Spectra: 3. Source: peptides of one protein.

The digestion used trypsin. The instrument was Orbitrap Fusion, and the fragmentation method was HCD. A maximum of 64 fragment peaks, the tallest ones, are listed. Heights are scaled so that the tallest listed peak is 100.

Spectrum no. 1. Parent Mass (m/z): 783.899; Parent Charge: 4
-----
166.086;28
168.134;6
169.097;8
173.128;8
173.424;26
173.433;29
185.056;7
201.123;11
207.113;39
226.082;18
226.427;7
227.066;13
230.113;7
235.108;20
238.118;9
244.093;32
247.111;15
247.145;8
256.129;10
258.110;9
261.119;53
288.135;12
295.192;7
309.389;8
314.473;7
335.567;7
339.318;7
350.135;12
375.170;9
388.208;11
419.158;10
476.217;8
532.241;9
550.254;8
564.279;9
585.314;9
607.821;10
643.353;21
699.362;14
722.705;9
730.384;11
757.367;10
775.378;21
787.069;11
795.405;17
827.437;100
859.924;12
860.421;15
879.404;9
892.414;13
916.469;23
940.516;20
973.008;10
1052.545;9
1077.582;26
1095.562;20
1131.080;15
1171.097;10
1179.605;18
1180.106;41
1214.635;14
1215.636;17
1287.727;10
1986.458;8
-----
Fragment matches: 643.353 [y6], 730.384 [y7 +S], 827.437 [y8 +P], 940.516 [y9 +L], 1077.582 [y10 +H], 1214.635 [y11 +H], 607.821 [y11++], 795.405 [y14++ +MMI], 859.924 [y15++ +E], 916.469 [y16++ +L], 973.008 [y17++ +L], 1095.562 [y20++ +SSA], 1131.080 [y21++ +A], 1179.605 [y22++ +P], 247.111 [b2 +VM[Oxidation]], 375.170 [b3 +Q], 476.217 [b4 +T], 775.378 [b6 +WL], 1171.097 [y22-NH3++], 757.367 [b6-H2O], 238.118 [PAS-H2O internal], 256.129 [PAS internal], 388.208 [IHH internal], 860.421 [y15++ M+1], 1180.106 [y22++ M+1], 1215.636 [y11 M+1]
First choice: VM[Oxidation]QTWLPASSALLEMMIHHLPSPATAQR (almost certain)

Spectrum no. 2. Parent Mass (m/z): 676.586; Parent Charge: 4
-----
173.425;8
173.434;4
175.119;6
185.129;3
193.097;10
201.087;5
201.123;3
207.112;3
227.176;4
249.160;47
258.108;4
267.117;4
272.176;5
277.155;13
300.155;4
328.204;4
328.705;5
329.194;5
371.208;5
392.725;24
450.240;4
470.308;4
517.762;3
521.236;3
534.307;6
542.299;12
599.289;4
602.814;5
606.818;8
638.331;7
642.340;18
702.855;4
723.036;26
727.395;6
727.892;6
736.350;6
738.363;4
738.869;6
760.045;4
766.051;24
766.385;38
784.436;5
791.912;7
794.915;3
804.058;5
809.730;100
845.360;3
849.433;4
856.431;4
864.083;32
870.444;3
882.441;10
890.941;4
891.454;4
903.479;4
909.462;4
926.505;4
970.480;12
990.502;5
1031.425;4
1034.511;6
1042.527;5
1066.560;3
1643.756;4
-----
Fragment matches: 175.119 [y1 +R], 329.194 [y3 +GP], 328.204 [y6++ +GRI], 784.436 [y7 +E], 392.725 [y7++], 450.240 [y8++ +D], 542.299 [y10++ +AI], 606.818 [y11++ +E], 642.340 [y12++ +A], 727.395 [y14++ +GL], 791.912 [y15++ +E], 856.431 [y16++ +E], 970.480 [y18++ +PM], 723.036 [y20+++ +AR], 766.051 [y21+++ +E], 809.730 [y22+++ +M], 864.083 [y23+++ +Y], 277.155 [b2 +LY], 882.441 [y8-NH3], 1066.560 [y10-NH3], 249.160 [a2], 185.129 [LA internal], 201.087 [EA internal], 300.155 [EGL internal], 727.892 [y14++ M+1], 766.385 [y21+++ M+1]
First choice: LYMEARPMEEGLAEAIDEGRIGPR (almost certain)

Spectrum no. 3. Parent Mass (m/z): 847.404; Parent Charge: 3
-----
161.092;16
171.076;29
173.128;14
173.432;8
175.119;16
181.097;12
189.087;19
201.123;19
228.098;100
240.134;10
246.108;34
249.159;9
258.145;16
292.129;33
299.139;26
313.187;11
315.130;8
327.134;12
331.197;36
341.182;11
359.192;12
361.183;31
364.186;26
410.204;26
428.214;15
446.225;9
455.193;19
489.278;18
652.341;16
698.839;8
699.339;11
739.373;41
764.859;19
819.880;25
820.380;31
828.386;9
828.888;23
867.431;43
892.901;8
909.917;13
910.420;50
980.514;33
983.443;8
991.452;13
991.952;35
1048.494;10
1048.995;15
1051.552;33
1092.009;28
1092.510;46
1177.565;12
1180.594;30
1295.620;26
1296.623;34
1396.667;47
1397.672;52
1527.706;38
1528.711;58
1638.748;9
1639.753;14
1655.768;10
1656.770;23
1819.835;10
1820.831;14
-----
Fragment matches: 175.119 [y1 +R], 361.183 [y3 +GE], 181.097 [y3++], 489.278 [y4 +K], 652.341 [y5 +Y], 739.373 [y6 +S], 867.431 [y7 +Q], 980.514 [y8 +L], 1051.552 [y9 +A], 1180.594 [y10 +E], 1295.620 [y11 +D], 1396.667 [y12 +T], 698.839 [y12++], 1527.706 [y13 +M], 1655.768 [y14 +Q], 828.386 [y14++], 909.917 [y15++ +Y], 991.452 [y16++ +Y], 189.087 [b2 +ST], 246.108 [b3 +G], 359.192 [b4 +I], 446.225 [b5 +S], 1638.748 [y14-NH3], 819.880 [y14-NH3++], 171.076 [b2-H2O], 228.098 [b3-H2O], 341.182 [b4-H2O], 428.214 [b5-H2O], 161.092 [a2], 331.197 [a4], 173.128 [IS-CO internal], 201.123 [IS internal], 240.134 [GIS-H2O internal], 258.145 [GIS internal], 292.129 [YQ internal], 299.139 [YY-CO internal], 313.187 [ALQ internal], 327.134 [YY internal], 364.186 [SLY internal], 455.193 [YYQ internal], 699.339 [y12++ M+1], 820.380 [y14-NH3++ M+1], 1296.623 [y11 M+1], 1397.672 [y12 M+1], 1528.711 [y13 M+1], 1639.753 [y14-NH3 M+1]
First choice: STGISLYYQMTDEALQSYKGER (almost certain)

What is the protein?
Elongation factor 2 (O23755, Beta vulgaris).

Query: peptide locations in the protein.
STGISLYYQMTDEALQSYKGER (72-93), VMQTWLPASSALLEMMIHHLPSPATAQR (321-348), LYMEARPMEEGLAEAIDEGRIGPR (587-610).

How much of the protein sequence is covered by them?
74 of 843 residues; coverage 9%.